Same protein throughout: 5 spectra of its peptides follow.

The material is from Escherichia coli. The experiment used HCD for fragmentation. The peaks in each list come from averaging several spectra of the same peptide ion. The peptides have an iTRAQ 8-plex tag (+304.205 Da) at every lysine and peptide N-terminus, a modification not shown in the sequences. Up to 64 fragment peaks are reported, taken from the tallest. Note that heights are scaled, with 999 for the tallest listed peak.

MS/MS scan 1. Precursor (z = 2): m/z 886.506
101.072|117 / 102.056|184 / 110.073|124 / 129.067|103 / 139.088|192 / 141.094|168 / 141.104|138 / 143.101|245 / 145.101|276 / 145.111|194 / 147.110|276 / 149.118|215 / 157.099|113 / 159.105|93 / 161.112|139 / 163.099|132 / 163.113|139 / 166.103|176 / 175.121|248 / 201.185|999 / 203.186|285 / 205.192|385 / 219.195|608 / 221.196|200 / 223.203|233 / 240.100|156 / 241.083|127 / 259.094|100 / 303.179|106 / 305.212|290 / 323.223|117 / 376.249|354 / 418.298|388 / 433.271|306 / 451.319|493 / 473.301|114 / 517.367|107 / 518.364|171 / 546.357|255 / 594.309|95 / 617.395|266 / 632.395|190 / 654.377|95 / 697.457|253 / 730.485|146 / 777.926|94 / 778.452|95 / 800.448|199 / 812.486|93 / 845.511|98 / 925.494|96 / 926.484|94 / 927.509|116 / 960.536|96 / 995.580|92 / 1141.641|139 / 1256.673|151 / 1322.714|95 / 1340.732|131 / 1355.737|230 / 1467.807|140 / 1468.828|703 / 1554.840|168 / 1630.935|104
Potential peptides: {"AGIALN(deam)DN(deam)FVK": "confident, 99%"}
What each peak is: 305.212 [intact tag], 376.249 [b1], 433.271 [b2], 451.319 [y1], 518.364 [a3], 546.357 [b3], 617.395 [b4], 697.457 [y3], 730.485 [b5], 812.486 [y4], 845.511 [b6], 927.509 [y5], 960.536 [b7], 1322.714 [y9-NH3]

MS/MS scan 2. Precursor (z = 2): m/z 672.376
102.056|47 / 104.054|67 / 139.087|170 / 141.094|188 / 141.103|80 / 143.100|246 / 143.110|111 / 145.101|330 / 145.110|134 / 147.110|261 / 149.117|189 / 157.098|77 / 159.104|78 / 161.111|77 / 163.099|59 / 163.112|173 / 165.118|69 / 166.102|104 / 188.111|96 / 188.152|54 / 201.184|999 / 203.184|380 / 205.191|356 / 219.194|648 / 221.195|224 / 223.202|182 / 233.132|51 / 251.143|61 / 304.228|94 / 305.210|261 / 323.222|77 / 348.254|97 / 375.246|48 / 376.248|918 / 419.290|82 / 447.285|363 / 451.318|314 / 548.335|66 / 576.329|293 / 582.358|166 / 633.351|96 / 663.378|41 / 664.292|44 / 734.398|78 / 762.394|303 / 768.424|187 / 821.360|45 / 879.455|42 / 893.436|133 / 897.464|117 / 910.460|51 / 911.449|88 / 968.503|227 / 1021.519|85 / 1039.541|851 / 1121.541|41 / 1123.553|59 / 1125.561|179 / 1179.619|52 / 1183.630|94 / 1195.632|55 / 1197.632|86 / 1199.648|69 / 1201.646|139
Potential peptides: {"AAEGEMK": "confident, 99%"}
What each peak is: 102.056 [Imm-E], 104.054 [Imm-M], 305.210 [intact tag], 348.254 [a1], 376.248 [b1], 419.290 [a2], 447.285 [b2], 451.318 [y1], 548.335 [a3], 576.329 [b3], 582.358 [y2], 633.351 [b4], 734.398 [a5], 762.394 [b5], 768.424 [y4], 879.455 [y5-H2O], 893.436 [b6], 897.464 [y5], 968.503 [y6]

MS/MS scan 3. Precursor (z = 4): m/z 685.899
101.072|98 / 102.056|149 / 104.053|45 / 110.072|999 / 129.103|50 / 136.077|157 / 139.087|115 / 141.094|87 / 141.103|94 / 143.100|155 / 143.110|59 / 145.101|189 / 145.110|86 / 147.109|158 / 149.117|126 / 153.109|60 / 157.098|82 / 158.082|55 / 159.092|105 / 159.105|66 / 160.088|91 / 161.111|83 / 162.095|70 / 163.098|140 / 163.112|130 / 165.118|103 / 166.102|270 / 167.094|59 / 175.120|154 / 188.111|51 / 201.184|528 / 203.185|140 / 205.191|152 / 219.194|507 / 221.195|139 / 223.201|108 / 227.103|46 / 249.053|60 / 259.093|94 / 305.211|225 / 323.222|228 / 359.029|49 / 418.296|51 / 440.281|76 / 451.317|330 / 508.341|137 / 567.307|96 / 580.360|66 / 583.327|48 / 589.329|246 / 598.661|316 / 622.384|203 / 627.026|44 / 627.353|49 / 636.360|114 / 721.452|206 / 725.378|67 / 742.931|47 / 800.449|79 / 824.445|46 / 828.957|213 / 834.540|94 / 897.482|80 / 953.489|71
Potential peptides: {"FDGTVEVKDGHLIVNGK": "confident, 99%"}
What each peak is: 102.056 [Imm-E], 110.072 [Imm-H], 305.211 [intact tag], 440.281 [int LIVN], 451.317 [y1], 508.341 [y2], 567.307 [b2], 598.661 [b11^3], 622.384 [y3], 636.360 [b12^3], 721.452 [y4], 725.378 [b4], 742.931 [b8^2], 800.449 [b9^2], 824.445 [b5], 828.957 [b10^2], 834.540 [y5], 897.482 [b11^2], 953.489 [b6]

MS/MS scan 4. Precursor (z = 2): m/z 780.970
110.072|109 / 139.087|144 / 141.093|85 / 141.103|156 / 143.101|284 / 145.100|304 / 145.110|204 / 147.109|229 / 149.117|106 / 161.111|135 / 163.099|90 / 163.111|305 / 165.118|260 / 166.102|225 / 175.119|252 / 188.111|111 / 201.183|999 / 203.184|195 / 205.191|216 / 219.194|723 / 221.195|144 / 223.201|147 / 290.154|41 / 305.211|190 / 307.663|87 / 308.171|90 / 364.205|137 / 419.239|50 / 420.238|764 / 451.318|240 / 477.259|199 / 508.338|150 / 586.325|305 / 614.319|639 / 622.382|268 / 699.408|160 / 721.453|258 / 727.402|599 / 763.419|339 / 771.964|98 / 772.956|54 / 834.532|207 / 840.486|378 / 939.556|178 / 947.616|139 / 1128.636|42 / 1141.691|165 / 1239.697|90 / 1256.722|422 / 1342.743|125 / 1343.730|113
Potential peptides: {"DGHLIVNGK": "confident, 99%"}
What each peak is: 110.072 [Imm-H], 305.211 [intact tag], 308.171 [int GHL], 364.205 [b4^2], 420.238 [b1], 451.318 [y1], 477.259 [b2], 508.338 [y2], 586.325 [a3], 614.319 [b3], 622.382 [y3], 699.408 [a4], 721.453 [y4], 727.402 [b4], 771.964 [prec-H2O^2], 834.532 [y5], 840.486 [b5], 939.556 [b6], 947.616 [y6], 1141.691 [y8]

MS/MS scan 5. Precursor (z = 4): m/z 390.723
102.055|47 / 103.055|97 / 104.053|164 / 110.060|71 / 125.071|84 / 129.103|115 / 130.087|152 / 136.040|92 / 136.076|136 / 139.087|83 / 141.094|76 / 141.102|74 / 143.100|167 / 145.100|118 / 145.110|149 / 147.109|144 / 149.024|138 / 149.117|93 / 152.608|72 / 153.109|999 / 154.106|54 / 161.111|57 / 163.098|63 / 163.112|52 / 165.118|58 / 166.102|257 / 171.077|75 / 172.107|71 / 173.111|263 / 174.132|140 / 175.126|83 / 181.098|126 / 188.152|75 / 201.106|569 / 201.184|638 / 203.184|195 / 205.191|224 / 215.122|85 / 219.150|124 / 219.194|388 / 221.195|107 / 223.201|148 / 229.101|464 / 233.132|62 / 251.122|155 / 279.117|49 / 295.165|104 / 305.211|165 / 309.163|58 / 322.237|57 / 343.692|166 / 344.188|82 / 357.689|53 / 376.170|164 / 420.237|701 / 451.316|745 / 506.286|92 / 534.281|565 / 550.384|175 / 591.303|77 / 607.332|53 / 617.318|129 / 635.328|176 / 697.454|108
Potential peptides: {"DNTPMFVK": "confident, 99%"}
What each peak is: 104.053 [Imm-M], 305.211 [intact tag], 376.170 [int PMF], 420.237 [b1], 451.316 [y1], 506.286 [a2], 534.281 [b2], 550.384 [y2], 607.332 [a3], 617.318 [b3-H2O], 635.328 [b3], 697.454 [y3]

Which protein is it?
Glyceraldehyde-3-phosphate dehydrogenase A (gapA, P0A9B2).

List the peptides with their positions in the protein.
FDGTVEVKDGHLIVNGK (54-70), DGHLIVNGK (62-70), DNTPMFVK (125-132), AAEGEMK (263-269), AGIALNDNFVK (297-307).

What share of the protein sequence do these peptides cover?
Coverage = 43/331 residues = 13%.